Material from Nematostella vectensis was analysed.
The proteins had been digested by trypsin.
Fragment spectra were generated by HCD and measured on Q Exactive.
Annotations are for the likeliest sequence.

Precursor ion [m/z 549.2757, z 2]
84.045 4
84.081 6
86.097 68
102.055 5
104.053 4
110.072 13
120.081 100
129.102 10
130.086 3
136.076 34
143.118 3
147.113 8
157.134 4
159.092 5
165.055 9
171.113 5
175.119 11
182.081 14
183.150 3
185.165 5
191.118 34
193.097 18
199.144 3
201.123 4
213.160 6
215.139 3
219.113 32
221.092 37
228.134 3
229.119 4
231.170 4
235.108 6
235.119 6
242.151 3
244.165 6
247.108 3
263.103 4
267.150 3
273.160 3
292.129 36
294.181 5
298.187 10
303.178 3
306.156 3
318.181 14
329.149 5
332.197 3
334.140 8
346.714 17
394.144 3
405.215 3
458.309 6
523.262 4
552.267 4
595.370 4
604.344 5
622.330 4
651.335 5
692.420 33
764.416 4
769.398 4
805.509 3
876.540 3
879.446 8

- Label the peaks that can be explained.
  147.113 [y1], 294.181 [y2], 552.267 [y4], 651.335 [y5], 764.416 [y6], 879.446 [y7], 219.113 [b2], 334.140 [b3], 129.102 [y1-H2O], 130.086 [y1-NH3], 405.215 [y3-H2O], 191.118 [a2], 185.165 [internal-LV-CO], 201.123 [internal-DL-CO], 213.160 [internal-LV], 229.119 [internal-DL], 235.108 [internal-FD-CO], 263.103 [internal-FD], 84.045 [immonium E-H2O], 84.081 [immonium K-NH3], 86.097 [immonium L/I], 102.055 [immonium E], 120.081 [immonium F]

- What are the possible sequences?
  AFDLVEEFK
Assignment confidence: 0.90